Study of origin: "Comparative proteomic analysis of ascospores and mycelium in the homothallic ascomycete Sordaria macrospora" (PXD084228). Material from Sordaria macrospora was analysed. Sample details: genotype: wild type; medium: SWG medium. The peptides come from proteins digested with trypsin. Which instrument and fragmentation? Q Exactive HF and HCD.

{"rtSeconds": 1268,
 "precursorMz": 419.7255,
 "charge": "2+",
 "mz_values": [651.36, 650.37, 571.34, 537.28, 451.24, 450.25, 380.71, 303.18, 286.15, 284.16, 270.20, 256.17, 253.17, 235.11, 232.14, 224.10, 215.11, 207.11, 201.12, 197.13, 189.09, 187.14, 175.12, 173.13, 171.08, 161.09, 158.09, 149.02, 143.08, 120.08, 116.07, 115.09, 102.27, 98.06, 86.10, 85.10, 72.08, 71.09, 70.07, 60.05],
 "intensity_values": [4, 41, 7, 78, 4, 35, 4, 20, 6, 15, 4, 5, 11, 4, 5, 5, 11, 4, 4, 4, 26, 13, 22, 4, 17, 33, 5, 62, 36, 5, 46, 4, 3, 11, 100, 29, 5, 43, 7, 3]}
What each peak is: 60.05 a1, 86.10 imm(L/I), 120.08 imm(F), 158.09 y1-17, 161.09 a2, 171.08 b2-18, 173.13 internal LS-28, 175.12 y1, 189.09 b2, 201.12 internal LS, 207.11 internal SF-28, 215.11 y2-17, 232.14 y2, 235.11 internal SF, 284.16 b3-18, 286.15 y3-17, 303.18 y3, 450.25 y4, 537.28 y5, 650.37 y6
ID: STLSFAGR - 99%
PTMs: none; Precursor error: +2.4 ppm; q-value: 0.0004; Organism: Sordaria macrospora; Observed mass: 837.436 Da; Order taken from the database: S1-T2